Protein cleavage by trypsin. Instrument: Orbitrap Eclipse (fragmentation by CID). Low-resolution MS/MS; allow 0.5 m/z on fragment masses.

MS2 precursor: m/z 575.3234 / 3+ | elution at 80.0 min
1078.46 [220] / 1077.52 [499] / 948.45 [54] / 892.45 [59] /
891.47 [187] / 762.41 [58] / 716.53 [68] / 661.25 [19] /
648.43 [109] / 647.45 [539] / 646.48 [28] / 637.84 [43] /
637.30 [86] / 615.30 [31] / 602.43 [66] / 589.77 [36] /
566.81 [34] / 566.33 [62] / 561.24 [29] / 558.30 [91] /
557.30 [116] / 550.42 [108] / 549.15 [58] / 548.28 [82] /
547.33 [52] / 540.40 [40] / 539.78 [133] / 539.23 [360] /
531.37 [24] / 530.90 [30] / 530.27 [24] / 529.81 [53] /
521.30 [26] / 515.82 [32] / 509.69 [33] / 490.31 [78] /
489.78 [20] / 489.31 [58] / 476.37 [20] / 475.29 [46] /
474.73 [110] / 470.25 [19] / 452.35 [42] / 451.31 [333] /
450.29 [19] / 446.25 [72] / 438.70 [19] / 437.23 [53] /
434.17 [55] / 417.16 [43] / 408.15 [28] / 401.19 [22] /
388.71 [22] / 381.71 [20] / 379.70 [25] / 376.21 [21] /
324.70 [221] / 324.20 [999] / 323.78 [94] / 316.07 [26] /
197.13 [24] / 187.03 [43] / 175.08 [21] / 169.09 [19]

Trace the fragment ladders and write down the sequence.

The precursor at m/z 575.3234, charge 3+, has a neutral mass of 1722.948 Da.

y series | from C-terminus | start H2O + H+ (19.018):
y1 451.31: +432.29 = K(+304.21)
y2 550.42: +99.11 = V
y3 647.45: +97.03 = P
Subtract the last y ion from the whole peptide (MH+): 1076.51 = an unassigned stretch

The b series is read from the N-terminus and starts from a proton (1.007):
b2 615.30: +614.29 = tentatively F + Y, or M(+15.99) + Y, after taking off the terminal +304.21, order unknown
b3 762.41: +147.11 = F
b4 891.47: +129.06 = E
b5 948.45: +56.98 = G
b6 1077.52: +129.07 = E
Gap from the last b ion to MH+ - H2O: 628.43 = an unassigned stretch

The steps fix <gap 614.29>FEGEPVK[TMTpro], where a mass stands for residues that they leave open.

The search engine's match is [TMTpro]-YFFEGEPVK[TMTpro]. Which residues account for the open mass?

614.29 Da is [TMTpro]-YF, whose residues add up to 614.339.
Whole peptide: calculated 1722.948 Da, measured 1722.948.

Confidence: 99%
Fragment assignments: y3^2 = 324.20, y4^2 = 388.71, b4-H2O^2 = 437.23, b4^2 = 446.25, y1 = 451.31, y1 iso1 = 452.35, b5^2 = 474.73, b6-H2O^2 = 530.27, b6^2 = 539.23, y2 = 550.42, b2 = 615.30, b8^2 = 637.30, y3 = 647.45, y3 iso1 = 648.43, b3 = 762.41, b4 = 891.47, b4 iso1 = 892.45, b5 = 948.45, b6 = 1077.52, b6 iso1 = 1078.46